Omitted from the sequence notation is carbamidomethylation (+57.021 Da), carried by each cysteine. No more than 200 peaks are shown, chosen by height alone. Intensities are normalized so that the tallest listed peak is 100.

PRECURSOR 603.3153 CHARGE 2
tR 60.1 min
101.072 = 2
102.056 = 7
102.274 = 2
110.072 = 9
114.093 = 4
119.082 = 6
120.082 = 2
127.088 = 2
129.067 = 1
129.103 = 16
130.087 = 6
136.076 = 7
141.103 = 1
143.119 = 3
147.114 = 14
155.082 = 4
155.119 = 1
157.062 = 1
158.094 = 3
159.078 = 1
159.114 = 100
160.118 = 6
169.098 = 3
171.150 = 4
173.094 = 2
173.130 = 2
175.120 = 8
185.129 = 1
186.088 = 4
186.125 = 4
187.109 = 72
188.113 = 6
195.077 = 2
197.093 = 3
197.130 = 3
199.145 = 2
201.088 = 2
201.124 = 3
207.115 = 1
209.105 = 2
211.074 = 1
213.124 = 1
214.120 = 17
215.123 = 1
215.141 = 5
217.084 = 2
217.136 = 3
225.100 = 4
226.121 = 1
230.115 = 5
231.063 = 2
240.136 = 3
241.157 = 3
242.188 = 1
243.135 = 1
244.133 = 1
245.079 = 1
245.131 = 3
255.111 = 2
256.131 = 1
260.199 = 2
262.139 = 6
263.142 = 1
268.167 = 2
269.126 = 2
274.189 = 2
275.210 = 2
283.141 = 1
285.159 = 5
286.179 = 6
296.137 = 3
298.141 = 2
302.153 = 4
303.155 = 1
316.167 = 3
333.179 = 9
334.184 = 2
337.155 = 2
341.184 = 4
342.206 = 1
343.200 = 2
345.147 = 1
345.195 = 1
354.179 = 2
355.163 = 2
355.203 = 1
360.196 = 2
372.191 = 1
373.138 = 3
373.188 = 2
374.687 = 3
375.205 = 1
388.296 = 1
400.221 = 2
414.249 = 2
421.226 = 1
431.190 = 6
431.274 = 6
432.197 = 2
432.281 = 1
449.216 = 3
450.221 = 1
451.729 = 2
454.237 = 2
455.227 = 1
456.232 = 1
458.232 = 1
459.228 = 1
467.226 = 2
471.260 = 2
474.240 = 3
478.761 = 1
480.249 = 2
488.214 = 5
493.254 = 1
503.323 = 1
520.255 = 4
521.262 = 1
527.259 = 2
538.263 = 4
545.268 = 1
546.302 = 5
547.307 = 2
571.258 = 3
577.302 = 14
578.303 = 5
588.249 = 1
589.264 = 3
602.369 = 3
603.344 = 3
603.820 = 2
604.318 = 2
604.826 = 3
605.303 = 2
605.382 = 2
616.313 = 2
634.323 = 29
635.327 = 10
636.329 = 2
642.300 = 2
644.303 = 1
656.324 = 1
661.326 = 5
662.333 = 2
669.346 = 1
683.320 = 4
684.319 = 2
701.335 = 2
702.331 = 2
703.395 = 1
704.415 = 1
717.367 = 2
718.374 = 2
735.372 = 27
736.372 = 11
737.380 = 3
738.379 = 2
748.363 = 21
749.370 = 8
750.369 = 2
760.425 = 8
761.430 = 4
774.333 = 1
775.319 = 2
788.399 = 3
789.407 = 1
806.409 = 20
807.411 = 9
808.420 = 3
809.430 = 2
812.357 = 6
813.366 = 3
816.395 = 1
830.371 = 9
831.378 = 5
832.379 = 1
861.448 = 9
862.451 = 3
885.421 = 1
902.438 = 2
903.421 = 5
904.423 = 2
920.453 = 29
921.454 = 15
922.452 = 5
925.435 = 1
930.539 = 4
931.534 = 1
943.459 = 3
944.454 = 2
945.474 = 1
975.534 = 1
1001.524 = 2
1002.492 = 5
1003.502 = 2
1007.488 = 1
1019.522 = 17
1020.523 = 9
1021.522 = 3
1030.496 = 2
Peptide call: SVVNATGPFADK
Confidence: 0.99
Bonds covered: 10 of 11
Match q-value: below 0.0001
Taxon: Candida albicans
Measured neutral mass: 1204.616 Da
Fragment matches:
| m/z | ion |
|---|---|
| 120.082 | immonium F |
| 127.088 | internal GP-28 |
| 129.103 | y(1)-18 |
| 130.087 | y(1)-17 |
| 147.114 | y(1) |
| 155.082 | internal GP |
| 158.094 | internal NA-28 |
| 159.078 | internal TG |
| 159.114 | a(2) |
| 160.118 | a(2) isotope |
| 169.098 | b(2)-18 |
| 171.150 | internal VV-28 |
| 173.094 | internal AT |
| 186.088 | internal NA |
| 186.125 | internal VN-28 |
| 187.109 | b(2) |
| 188.113 | b(2) isotope |
| 199.145 | internal VV |
| 214.120 | internal VN |
| 215.123 | internal VN isotope |
| 217.136 | internal PF-28 |
| 244.133 | y(2)-18 |
| 245.131 | internal PF |
| 256.131 | internal TGP |
| 262.139 | y(2) |
| 263.142 | y(2) isotope |
| 268.167 | b(3)-18 |
| 285.159 | internal VNA |
| 286.179 | b(3) |
| 302.153 | internal GPF |
| 303.155 | internal GPF isotope |
| 316.167 | internal PFA |
| 333.179 | y(3) |
| 334.184 | y(3) isotope |
| 373.188 | internal GPFA |
| 400.221 | b(4) |
| 451.729 | y(9)-18(2+) |
| 454.237 | b(5)-17 |
| 471.260 | b(5) |
| 480.249 | y(4) |
| 577.302 | y(5) |
| 578.303 | y(5) isotope |
| 616.313 | y(6)-18 |
| 634.323 | y(6) |
| 635.327 | y(6) isotope |
| 636.329 | y(6) 2nd isotope |
| 717.367 | y(7)-18 |
| 718.374 | y(7)-18 isotope |
| 735.372 | y(7) |
| 736.372 | y(7) isotope |
| 737.380 | y(7) 2nd isotope |
| 738.379 | y(7) 3rd isotope |
| 788.399 | y(8)-18 |
| 789.407 | y(8)-18 isotope |
| 806.409 | y(8) |
| 807.411 | y(8) isotope |
| 808.420 | y(8) 2nd isotope |
| 809.430 | y(8) 3rd isotope |
| 902.438 | y(9)-18 |
| 903.421 | y(9)-17 |
| 904.423 | y(9)-17 isotope |
| 920.453 | y(9) |
| 921.454 | y(9) isotope |
| 922.452 | y(9) 2nd isotope |
| 1002.492 | y(10)-17 |
| 1003.502 | y(10)-17 isotope |
| 1019.522 | y(10) |
| 1020.523 | y(10) isotope |
| 1021.522 | y(10) 2nd isotope |
Looks chimeric with: TQDTVDDVGIGAEDIKK [z=3] - b(2) 230.115, y(2) 275.210, y(3) 388.296, y(4) 503.323, y(7) 760.425, b(7) 775.319

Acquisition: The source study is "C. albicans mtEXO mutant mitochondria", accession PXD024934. Sample from Candida albicans. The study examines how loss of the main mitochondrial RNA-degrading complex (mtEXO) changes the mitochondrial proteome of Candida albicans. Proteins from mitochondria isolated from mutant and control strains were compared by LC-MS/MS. Conditions of this sample: material: isolated mitochondria; extract: FASP trypsin digest. Proteolysis was carried out with trypsin. Setup: LTQ Orbitrap Elite, HCD.